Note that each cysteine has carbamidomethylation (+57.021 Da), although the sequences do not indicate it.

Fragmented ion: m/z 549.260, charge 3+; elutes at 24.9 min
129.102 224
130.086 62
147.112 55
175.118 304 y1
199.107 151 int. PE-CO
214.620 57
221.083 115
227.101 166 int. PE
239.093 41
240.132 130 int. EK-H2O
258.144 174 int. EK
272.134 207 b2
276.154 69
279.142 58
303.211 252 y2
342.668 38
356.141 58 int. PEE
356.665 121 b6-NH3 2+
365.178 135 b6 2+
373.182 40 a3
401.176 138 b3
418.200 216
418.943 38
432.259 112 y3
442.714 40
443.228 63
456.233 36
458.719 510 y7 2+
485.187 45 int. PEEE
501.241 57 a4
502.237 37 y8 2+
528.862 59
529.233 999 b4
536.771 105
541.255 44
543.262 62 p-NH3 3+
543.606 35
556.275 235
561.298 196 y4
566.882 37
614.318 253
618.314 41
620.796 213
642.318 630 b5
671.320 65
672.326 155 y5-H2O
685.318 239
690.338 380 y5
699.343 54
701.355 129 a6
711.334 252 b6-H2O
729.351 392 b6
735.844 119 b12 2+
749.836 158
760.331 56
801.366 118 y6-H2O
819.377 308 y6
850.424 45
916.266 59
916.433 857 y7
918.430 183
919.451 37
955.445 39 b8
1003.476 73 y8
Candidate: RDEQLSPEEEEKR isolated at M+1
ID confidence: 0.90
PTMs: none; Molecular formula: C66H109N21O28; Intensity explained: 71%; Bonds covered: 11 of 12; Organism: Homo sapiens; Precursor neutral mass: 1644.758 Da (M+1 peak); Residues the ladder does not order: R1-D2

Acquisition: Organism: Homo sapiens. Digestion: trypsin. Precursor fragmentation: HCD.